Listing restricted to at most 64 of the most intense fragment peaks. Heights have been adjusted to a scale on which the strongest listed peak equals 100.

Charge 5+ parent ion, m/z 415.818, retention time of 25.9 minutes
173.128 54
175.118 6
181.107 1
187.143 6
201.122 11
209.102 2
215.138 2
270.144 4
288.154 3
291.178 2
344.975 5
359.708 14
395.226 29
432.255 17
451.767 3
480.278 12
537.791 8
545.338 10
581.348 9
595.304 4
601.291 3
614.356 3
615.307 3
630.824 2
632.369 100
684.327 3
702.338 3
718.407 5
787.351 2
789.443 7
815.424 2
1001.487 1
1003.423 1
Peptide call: LTLRDESADDGIAHH(+57.02)LVR
Confidence in the match: 70%
Close rivals: something else (30%)
Assigned peaks: 175.118 (y1), 581.348 (y4), 291.178 (y4++), 718.407 (y5), 359.708 (y5++), 789.443 (y6), 395.226 (y6++), 451.767 (y7++), 480.278 (y8++), 537.791 (y9++), 595.304 (y10++), 630.824 (y11++), 215.138 (b2), 815.424 (b7), 1001.487 (b9), 601.291 (b16+++), 187.143 (a2)

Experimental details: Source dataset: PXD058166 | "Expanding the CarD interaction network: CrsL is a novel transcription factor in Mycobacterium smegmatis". The biological material was derived from Mycolicibacterium smegmatis. Sample details: material: cells; genotype: ApeB-FLAG; treatment: anhydrotetracycline induction; dose: 10 ng/mL anhydrotetracycline; time: stationary phase (24 h); medium: Middlebrook 7H9 with 0.2% glycerol and 0.05% Tween 80; extract: anti-FLAG immunoprecipitation eluate. Proteolysis: trypsin. Setup: Orbitrap Fusion Lumos, HCD.